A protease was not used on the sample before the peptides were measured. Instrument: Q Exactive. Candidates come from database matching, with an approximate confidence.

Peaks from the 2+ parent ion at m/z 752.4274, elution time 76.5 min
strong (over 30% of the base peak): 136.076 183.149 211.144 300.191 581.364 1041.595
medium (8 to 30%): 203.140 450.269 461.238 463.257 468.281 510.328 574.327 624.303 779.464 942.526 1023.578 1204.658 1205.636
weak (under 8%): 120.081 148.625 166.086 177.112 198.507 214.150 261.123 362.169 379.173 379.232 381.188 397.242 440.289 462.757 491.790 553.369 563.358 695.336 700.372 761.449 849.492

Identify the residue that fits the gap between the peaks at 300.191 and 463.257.
Gap 163.066: tyrosine (Y), residue mass 163.063.

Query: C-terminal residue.
A (alanine).

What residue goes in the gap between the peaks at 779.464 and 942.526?
The peaks are 163.062 apart, matching tyrosine (Y) with residue mass 163.063.

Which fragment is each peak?
203.140 y2 +LA, 300.191 y3 +P, 463.257 y4 +Y, 468.281 b5, 581.364 b6 +I, 779.464 b8 +PT, 942.526 b9 +Y, 1041.595 b10 +V, 1204.658 b11 +Y, 450.269 b5-H2O, 563.358 b6-H2O, 761.449 b8-H2O, 1023.578 b10-H2O, 440.289 a5, 553.369 a6, 183.149 int. PI-CO, 211.144 int. PI, 261.123 int. YP, 362.169 int. PTY, 397.242 int. PISV, 461.238 int. PTYV, 510.328 int. PISVI, 624.303 int. PTYVY, 136.076 imm(Y)

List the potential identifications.
APISVIPTYVYPLA, high

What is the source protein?
Solute carrier family 53 member 1 (XPR1, Q9UBH6), residues 337 to 350.